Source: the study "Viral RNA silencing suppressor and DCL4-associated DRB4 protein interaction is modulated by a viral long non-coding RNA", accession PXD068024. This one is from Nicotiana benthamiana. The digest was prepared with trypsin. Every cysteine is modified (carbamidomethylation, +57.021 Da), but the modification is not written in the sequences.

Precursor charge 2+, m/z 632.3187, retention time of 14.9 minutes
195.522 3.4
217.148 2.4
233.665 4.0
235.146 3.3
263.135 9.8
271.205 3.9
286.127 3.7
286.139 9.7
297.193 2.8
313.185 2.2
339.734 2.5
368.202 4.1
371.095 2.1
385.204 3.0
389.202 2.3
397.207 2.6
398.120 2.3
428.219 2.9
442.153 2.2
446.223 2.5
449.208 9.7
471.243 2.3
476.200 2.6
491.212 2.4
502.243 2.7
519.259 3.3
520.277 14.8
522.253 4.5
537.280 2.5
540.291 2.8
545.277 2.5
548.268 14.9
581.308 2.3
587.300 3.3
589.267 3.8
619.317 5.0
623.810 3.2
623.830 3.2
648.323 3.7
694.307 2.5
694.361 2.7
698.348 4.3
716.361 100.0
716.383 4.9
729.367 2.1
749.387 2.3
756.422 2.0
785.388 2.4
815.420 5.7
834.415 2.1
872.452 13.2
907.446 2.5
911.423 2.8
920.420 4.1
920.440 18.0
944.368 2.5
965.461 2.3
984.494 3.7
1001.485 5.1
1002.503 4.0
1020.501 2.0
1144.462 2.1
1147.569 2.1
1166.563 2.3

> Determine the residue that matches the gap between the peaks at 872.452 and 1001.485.
The residue matching the gap of 129.033 is glutamate (E), residue mass 129.043.

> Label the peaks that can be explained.
235.146 a2 | 263.135 b2 | 286.139 internal EGV | 428.219 y8-NH3²⁺ | 449.208 b4 | 520.277 a5 | 522.253 y4 | 548.268 b5 | 619.317 y5 | 623.810 parent-NH3²⁺ | 698.348 y6-H2O | 716.361 y6 | 815.420 y7 | 872.452 y8 | 984.494 b9-H2O | 1001.485 y9 | 1002.503 b9

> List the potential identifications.
VYEGVPPPYDK (prob. 0.99)

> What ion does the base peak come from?
That peak, m/z 716.361, is y6: the last 6 residues (PPPYDK), charge 1+.

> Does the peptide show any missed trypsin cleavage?
No.

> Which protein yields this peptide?
60S ribosomal protein L13a-4 (LOC104217057, A0A1U7VGN7, Nicotiana sylvestris), residues 109 to 119; the same sequence is also encoded elsewhere (other genes: 5).